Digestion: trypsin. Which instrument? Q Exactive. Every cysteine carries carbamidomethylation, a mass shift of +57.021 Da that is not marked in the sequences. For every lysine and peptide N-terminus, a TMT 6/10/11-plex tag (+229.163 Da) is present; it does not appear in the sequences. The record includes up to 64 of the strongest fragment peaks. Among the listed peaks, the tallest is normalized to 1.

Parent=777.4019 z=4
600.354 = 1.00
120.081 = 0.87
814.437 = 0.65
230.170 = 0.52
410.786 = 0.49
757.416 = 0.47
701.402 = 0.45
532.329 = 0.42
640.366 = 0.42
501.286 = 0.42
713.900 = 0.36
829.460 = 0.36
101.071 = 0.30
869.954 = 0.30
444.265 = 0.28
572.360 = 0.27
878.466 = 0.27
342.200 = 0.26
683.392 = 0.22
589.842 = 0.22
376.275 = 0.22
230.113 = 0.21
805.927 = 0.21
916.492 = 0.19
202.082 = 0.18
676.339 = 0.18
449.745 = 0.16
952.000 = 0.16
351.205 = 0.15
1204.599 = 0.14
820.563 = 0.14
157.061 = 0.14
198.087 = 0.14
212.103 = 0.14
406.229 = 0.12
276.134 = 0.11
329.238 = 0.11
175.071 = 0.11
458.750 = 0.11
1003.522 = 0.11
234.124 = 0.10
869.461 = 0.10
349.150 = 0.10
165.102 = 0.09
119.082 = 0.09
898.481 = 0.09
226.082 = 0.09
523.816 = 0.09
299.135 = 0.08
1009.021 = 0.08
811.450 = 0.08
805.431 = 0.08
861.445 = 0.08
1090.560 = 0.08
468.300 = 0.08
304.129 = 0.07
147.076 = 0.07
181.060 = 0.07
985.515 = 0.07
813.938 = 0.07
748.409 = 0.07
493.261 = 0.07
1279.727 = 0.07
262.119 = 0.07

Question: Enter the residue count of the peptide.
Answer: A total of 22 residues.

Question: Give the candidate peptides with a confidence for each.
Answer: VDGVTQSSSNFQNSFTDQDSKK
Probability correct: 99%

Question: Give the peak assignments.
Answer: 376.28 -> y1, 820.56 -> y3, 410.79 -> y3^2, 468.30 -> y4^2, 532.33 -> y5^2, 589.84 -> y6^2, 1279.73 -> y7, 640.37 -> y7^2, 713.90 -> y8^2, 757.42 -> y9^2, 814.44 -> y10^2, 878.47 -> y11^2, 952.00 -> y12^2, 1009.02 -> y13^2, 329.24 -> b1, 444.27 -> b2, 501.29 -> b3, 600.35 -> b4, 701.40 -> b5, 829.46 -> b6, 916.49 -> b7, 1003.52 -> b8, 1090.56 -> b9, 1204.60 -> b10, 523.82 -> y5-NH3^2, 748.41 -> y9-H2O^2, 805.43 -> y10-H2O^2, 805.93 -> y10-NH3^2, 869.46 -> y11-H2O^2, 869.95 -> y11-NH3^2, 683.39 -> b5-H2O, 811.45 -> b6-H2O, 898.48 -> b7-H2O, 985.52 -> b8-H2O, 572.36 -> a4, 147.08 -> int(SS-CO), 157.06 -> int(SS-H2O), 175.07 -> int(SS), 202.08 -> int(SN), 212.10 -> int(TQ-H2O), 230.11 -> int(TQ), 234.12 -> int(NF-CO), 262.12 -> int(NF), 276.13 -> int(FQ), 349.15 -> int(SNF), 101.07 -> immonium Q, 120.08 -> immonium F, 230.17 -> intact tag

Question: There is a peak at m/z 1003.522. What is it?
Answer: m/z 1003.522: b8, the first 8 residues (VDGVTQSS), charge 1+.

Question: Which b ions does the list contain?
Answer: b1, b2, b3, b4, b5, b6, b7, b8, b9 and b10.

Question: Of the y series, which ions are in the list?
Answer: y1, y3, y4, y5, y6, y7, y8, y9, y10, y11, y12 and y13.

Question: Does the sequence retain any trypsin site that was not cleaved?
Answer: 1 missed: after K21.